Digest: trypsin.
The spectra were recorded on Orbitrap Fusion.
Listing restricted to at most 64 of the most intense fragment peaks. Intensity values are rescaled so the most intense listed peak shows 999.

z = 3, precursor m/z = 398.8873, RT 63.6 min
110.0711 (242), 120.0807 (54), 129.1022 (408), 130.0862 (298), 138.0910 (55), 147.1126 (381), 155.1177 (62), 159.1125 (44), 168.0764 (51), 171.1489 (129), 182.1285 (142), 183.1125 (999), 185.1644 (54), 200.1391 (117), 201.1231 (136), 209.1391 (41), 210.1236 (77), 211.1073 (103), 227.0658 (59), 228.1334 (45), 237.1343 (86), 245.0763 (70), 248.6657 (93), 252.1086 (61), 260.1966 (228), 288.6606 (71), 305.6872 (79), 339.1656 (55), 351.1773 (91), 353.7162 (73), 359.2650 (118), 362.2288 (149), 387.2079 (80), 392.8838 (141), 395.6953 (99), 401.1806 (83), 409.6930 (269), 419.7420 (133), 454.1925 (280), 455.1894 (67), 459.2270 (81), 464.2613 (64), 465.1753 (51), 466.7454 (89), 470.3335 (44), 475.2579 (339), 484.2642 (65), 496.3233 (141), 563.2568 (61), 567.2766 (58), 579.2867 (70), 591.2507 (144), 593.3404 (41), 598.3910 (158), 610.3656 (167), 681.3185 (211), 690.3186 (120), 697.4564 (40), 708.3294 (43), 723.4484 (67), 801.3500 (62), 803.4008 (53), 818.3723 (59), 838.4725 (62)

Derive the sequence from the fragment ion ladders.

The precursor, m/z 398.8873 with charge state 3+, has neutral mass 1193.640 Da.

Here is the y series, read from the C-terminus and starting from water plus a proton (19.018):
y1 147.1126: +128.0948 = K
y2 260.1966: +113.0840 = L/I
y3 359.2650: +99.0684 = V
y4 496.3233: +137.0583 = H
y5 610.3656: +114.0423 = N
y6 723.4484: +113.0828 = L/I
y7 838.4725: +115.0241 = D
Beyond the last y ion, up to the whole peptide (MH+): 356.17 = a stretch that the mass alone does not identify

What the steps support is (356.17 Da)DLNHVLK; they leave the rest open. I and L are not distinguished.

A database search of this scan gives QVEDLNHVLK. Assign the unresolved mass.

356.17: QVE, 356.170 by calculation
The whole peptide comes to 1193.640 Da, against 1193.640 measured.

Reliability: 99%
Marked peaks: 110.07: immonium H, 129.10: y1-H2O+, 130.09: y1-NH3+, 147.11: y1+, 200.14: a2+, 209.14: int. HV-CO, 210.12: b2-H2O+, 211.11: b2-NH3+, 227.07: int. ED-H2O, 228.13: b2+, 237.13: int. HV, 245.08: int. ED, 248.67: y4++, 252.11: int. NH, 260.20: y2+, 305.69: y5++, 339.17: b3-H2O+, 351.18: int. NHV, 353.72: y6-NH3++, 359.27: y3+, 362.23: y6++, 392.88: precursor-H2O+++, 409.69: b7-H2O++, 419.74: y7++, 454.19: b4-H2O+, 459.23: b8-H2O++, 464.26: int. LNHV, 475.26: y8-H2O++, 484.26: y8++, 496.32: y4+, 567.28: b5-H2O+, 593.34: y5-NH3+, 610.37: y5+, 681.32: b6-H2O+, 723.45: y6+, 818.37: b7-H2O+, 838.47: y7+